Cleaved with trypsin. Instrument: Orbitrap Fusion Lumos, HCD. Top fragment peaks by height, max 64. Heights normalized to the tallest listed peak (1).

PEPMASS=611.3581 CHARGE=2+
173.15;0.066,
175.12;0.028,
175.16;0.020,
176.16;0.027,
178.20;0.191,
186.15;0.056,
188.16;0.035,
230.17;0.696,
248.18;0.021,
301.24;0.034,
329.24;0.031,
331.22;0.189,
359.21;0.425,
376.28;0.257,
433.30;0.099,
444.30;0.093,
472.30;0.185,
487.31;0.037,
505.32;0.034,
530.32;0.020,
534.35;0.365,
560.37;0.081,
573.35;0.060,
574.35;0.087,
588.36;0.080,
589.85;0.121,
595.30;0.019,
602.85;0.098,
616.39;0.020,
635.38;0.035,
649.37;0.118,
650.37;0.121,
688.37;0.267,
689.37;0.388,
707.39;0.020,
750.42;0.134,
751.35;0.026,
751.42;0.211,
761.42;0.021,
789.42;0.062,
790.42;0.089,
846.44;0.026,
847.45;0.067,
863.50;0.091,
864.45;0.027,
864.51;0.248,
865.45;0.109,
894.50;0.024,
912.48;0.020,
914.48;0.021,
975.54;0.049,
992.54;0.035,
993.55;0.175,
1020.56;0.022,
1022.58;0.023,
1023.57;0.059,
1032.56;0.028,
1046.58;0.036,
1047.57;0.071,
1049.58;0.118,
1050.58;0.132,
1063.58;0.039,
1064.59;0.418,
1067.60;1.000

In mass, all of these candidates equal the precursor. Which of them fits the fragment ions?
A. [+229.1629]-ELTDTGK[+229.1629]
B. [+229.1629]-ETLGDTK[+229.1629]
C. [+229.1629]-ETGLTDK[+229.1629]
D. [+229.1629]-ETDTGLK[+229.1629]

Best fit: A
Matched b and y ion counts: 12 for A, 6 for B, 4 for C and 4 for D.

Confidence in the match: confident
Identified fragments:
230.17,whole tag
359.21,b1
534.35,y3
688.37,b4
376.28,y1
331.22,a1
472.30,b2
750.42,y5
649.37,y4
433.30,y2
444.30,a2
863.50,y6
789.42,b5
573.35,b3
846.44,b6
761.42,a5